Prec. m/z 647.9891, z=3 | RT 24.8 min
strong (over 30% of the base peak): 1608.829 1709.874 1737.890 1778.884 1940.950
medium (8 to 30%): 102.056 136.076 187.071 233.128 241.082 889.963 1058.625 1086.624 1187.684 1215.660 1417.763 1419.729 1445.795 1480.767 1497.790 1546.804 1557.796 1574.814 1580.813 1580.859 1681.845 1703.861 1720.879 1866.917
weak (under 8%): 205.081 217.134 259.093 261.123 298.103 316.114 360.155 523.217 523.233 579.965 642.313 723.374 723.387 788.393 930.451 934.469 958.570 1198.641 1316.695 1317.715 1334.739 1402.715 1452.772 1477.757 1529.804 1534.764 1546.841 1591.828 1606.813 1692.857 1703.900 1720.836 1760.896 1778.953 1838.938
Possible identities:
1) YPFDFRGARILSGQEEG: 99%
Mods: none; Source protein: Ectonucleoside triphosphate diphosphohydrolase 2 (ENTPD2, Q9Y5L3); Position in protein: 150-166; Neutral mass: 1940.945 Da
Peak identities: imm. E (102.056) | imm. Y (136.076) | y(2)-18 (187.071) | y(2) (205.081) | a(2) (233.128) | EE-18 internal (241.082) | EE internal (259.093) | b(2) (261.123) | y(3)-18 (316.114) | PFD internal (360.155) | b(4) (523.217) | parent-17^3+ (642.313) | y(13)-17 (1402.715) | y(13) (1419.729) | a(13) (1452.772) | b(13) (1480.767) | y(14) (1534.764) | b(14) (1608.829) | y(15) (1681.845) | a(15) (1709.874) | b(15)-17 (1720.836) | b(15) (1737.890) | y(16)-18 (1760.896) | y(16) (1778.884) | b(16) (1866.917)

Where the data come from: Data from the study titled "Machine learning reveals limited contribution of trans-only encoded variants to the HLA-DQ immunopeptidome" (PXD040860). In terms of species, the sample is from Homo sapiens. Sample conditions: run type: fraction series; strain: IHW09090; material: HLA-homozygous B lymphoblastoid cells; medium: RPMI with 15% fetal bovine serum and sodium pyruvate; extract: HLA-DQ-bound peptides (SPVL3 antibody affinity eluate); fraction: RP-HPLC fraction 22. Enzyme field: none; sample not digested. The instrument in this experiment was TripleTOF 5600.